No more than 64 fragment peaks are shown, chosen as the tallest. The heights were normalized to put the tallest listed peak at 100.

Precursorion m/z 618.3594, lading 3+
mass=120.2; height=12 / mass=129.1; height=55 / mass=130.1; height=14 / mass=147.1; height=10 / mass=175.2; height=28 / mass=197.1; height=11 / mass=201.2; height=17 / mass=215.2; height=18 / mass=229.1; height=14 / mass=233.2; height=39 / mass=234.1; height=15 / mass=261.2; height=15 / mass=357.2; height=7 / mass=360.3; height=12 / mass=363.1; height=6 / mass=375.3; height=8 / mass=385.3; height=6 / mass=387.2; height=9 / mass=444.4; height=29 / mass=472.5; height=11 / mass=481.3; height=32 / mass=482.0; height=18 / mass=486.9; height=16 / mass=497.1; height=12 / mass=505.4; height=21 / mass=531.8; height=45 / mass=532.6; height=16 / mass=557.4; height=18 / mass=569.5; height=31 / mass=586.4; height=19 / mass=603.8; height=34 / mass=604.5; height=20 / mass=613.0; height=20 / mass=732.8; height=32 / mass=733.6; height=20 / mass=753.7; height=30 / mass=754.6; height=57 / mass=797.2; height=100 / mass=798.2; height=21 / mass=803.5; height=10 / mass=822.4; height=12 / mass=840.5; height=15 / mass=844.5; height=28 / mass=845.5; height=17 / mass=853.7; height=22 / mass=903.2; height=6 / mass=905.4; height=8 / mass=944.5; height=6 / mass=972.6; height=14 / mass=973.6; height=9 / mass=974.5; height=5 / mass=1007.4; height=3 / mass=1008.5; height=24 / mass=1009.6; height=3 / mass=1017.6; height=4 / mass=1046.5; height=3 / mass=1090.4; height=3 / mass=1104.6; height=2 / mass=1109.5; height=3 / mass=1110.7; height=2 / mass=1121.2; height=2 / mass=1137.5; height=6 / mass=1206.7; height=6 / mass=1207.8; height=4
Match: FLKEEPHKLDSLLKR 99%
Monoisotopic mass: 1852.0571 Da
Error: -0.4 ppm
Backbone bonds with an ion: 8 of 14
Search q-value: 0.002
Observed mass: 1852.056 Da
Matched peaks:
- y13^2+, 797.2
- y13^3+, 531.8
- a2, 233.2
- y10^2+, 603.8
- y12^2+, 732.8
- y14^3+, 569.5
- y7, 844.5
- y1, 175.2
- y14^2+, 853.7
- b8^2+, 505.4
- y7 13C, 845.5
- y8^2+, 486.9
- b2, 261.2
- y8, 972.6
- imm. F, 120.2
- y8 13C, 973.6
- y10, 1206.7
- y10 13C, 1207.8
- y9, 1109.5
- b9-18, 1104.6

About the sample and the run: Sample species: Mus musculus. Sample details: strain: TX1072 female embryonic stem cell line or derived clone; material: embryonic stem cell nuclear extract; extract: anti-FLAG immunoprecipitation, on-bead digest. The protease here was trypsin. MS/MS on Orbitrap Fusion, fragmentation by HCD. Fragment tolerance: 0.5 m/z.